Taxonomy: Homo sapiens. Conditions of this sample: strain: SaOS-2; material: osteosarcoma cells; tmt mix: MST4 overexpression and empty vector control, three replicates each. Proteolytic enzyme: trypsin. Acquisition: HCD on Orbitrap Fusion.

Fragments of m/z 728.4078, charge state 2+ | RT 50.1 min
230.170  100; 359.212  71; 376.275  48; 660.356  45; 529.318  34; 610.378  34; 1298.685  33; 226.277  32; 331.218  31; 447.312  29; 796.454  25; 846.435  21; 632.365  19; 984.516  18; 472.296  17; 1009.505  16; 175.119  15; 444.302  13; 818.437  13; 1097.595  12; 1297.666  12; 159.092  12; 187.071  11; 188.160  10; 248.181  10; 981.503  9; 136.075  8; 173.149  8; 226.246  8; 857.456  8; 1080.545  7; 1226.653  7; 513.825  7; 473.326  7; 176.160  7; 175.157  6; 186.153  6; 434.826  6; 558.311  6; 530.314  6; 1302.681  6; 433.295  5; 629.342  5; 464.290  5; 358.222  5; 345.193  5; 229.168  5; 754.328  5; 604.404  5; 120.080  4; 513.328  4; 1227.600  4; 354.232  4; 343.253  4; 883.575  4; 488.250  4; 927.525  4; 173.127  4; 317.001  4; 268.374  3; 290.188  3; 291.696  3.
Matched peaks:
ion	m/z
y1 +K[TMT6plex]	376.275
y2 +A	447.312
y3 +Y	610.378
y4 +W	796.454
y6 +GM	984.516
y7 +I	1097.595
b1 +[TMT6plex]-E	359.212
b2 +I	472.296
b3 +G	529.318
b4 +M	660.356
b5 +W	846.435
b6 +Y	1009.505
b7 +A	1080.545
a1	331.218
a2	444.302
a4	632.365
a5	818.437
a6	981.503
Y immonium	136.075
W immonium	159.092
whole tag	230.170
Candidates:
* [TMT6plex]-EIGMWYAK[TMT6plex] 0.99
Elemental formula: C63[13C]8H108N12[15N]2O16S; Calculated mass: 1454.7998 Da; Precursor error: +0.9 ppm; Share of listed intensity explained: 66%; Bond coverage: 7 of 7; Source protein: ATP-dependent DNA/RNA helicase DHX36 (DHX36, Q9H2U1); Residues: 61-68; Organism: Homo sapiens; Precursor neutral mass: 1454.801 Da; Stretches of unproven order: none